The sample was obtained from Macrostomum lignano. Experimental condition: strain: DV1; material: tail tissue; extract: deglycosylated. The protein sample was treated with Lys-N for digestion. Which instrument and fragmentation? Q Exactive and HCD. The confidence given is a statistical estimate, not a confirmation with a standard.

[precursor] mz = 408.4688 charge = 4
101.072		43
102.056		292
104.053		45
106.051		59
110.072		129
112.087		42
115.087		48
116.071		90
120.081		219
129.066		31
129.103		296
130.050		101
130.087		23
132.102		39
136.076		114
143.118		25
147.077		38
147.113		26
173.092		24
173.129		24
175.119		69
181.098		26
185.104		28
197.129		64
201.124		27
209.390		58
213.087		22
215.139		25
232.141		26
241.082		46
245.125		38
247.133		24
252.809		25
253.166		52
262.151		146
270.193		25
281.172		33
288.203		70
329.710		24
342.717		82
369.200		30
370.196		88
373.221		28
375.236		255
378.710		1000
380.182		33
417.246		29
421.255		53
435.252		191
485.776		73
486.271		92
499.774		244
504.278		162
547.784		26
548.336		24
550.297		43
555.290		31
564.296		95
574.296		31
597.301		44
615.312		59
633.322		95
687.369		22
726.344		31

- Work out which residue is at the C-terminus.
  Serine, S.

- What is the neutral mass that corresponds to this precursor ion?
  Neutral mass: 1629.846 Da; formula: (m/z − 1.00728) × 4.

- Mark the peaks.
  378.710,b6(2+)
102.056,E immonium
375.236,y3
499.774,b8(2+)
435.252,b7(2+)
504.278,y4
262.151,y2
633.322,y5
564.296,b9(2+)
486.271,y4-H2O
370.196,b6-NH3(2+)
615.312,y5-H2O
106.051,y1
112.087,R-NH3 immonium
245.125,y2-NH3
555.290,b9-H2O(2+)
270.193,internal LR
252.809,b6(3+)

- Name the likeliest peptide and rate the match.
  * KRREADLEEELRS (prob. 0.99)

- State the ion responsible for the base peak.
  What appears at m/z 378.710 is b6(2+), namely the first 6 residues (KRREAD), charge 2+.

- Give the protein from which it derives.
  Rootletin (A0A1I8IN59), residues 1446 to 1458 (shared; other genes: 4).

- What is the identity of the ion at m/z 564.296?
  At m/z 564.296: b9(2+), corresponding to the first 9 residues (KRREADLEE), charge 2+.